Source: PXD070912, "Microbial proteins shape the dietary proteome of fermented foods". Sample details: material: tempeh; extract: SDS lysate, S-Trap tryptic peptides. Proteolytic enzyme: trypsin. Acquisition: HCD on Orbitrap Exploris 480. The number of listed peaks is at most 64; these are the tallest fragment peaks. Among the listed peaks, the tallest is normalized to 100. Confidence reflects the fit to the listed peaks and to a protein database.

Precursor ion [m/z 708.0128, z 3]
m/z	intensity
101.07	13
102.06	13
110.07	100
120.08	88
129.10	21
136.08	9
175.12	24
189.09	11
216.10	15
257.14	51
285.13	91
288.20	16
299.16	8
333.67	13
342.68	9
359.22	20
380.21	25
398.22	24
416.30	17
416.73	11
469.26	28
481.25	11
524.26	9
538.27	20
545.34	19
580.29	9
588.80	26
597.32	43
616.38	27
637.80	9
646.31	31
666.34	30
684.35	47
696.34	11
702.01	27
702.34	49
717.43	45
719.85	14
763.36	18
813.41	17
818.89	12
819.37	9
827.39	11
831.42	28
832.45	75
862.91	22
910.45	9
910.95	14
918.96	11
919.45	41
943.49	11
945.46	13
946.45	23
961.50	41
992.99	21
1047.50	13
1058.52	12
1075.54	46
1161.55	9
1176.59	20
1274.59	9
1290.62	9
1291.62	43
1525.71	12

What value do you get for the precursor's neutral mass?
(m/z − 1.00728) × 3 = 2121.017 Da.

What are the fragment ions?
y1	175.12
y2	288.20
y3	416.30
y4	545.34
y5	616.38
y6	717.43
y6++	359.22
y7	832.45
y7++	416.73
y8	961.50
y8++	481.25
y9	1075.54
y9++	538.27
y10	1176.59
y10++	588.80
y11	1291.62
y11++	646.31
y12++	719.85
y13	1525.71
y13++	763.36
y14++	827.39
y15++	862.91
y16++	919.45
y17++	992.99
b2	285.13
b3	398.22
b4	469.26
b5	597.32
b5++	299.16
b6	684.35
b6++	342.68
b7	831.42
b8	946.45
b9	1047.50
y8-H2O	943.49
y9-NH3	1058.52
y11-NH3	1274.59
y11-NH3++	637.80
y14-NH3++	818.89
y16-H2O++	910.45
y16-NH3++	910.95
b3-H2O	380.21
b5-NH3	580.29
b6-H2O	666.34
b6-H2O++	333.67
b7-H2O	813.41
a2	257.14
p-H2O+++	702.01
p-NH3+++	702.34
QS internal	216.10
Imm-Q	101.07
Imm-E	102.06
Imm-H	110.07
Imm-F	120.08

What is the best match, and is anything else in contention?
HFLAQSFN[+0.9840]TNEDTAEKLR (99%)

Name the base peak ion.
For m/z 110.07, the assignment is Imm-H: the immonium ion of histidine.